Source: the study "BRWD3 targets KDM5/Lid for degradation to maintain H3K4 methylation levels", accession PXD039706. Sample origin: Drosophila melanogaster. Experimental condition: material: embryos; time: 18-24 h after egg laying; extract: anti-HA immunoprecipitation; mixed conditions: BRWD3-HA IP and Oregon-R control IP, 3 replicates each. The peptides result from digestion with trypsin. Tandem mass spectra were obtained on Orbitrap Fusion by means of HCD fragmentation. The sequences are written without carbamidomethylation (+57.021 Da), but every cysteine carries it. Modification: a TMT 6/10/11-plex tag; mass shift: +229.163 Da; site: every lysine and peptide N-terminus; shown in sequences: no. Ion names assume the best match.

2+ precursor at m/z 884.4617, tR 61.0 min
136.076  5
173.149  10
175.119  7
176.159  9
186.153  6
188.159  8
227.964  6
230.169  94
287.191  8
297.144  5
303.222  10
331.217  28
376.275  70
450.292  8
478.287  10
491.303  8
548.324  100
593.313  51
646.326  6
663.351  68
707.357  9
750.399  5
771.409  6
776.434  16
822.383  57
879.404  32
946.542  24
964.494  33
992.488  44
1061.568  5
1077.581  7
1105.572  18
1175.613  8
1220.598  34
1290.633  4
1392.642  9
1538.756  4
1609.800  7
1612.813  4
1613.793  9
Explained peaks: 376.28 = y1 +K | 491.30 = y2 +D | 548.32 = y3 +G | 663.35 = y4 +D | 776.43 = y5 +I | 946.54 = y7 +GL | 1061.57 = y8 +D | 1175.61 = y9 +N | 1290.63 = y10 +D | 331.22 = b1 +T | 478.29 = b2 +F | 593.31 = b3 +D | 707.36 = b4 +N | 822.38 = b5 +D | 879.40 = b6 +G | 992.49 = b7 +L | 1105.57 = b8 +I | 1220.60 = b9 +D | 1392.64 = b11 +GD | 646.33 = y4-NH3 | 303.22 = a1 | 450.29 = a2 | 964.49 = a7 | 1077.58 = a8 | 230.17 = whole tag
Putative peptide: TFDNDGLIDGDK - 0.99
Mods: only the fixed ones | Elemental formula: C71[13C]8H124N16[15N]2O27 | Theoretical neutral mass: 1766.9092 Da | Mass error: -0.2 ppm | Intensity explained: 89% | Bond coverage: 11 of 11 | Precursor neutral mass: 1766.909 Da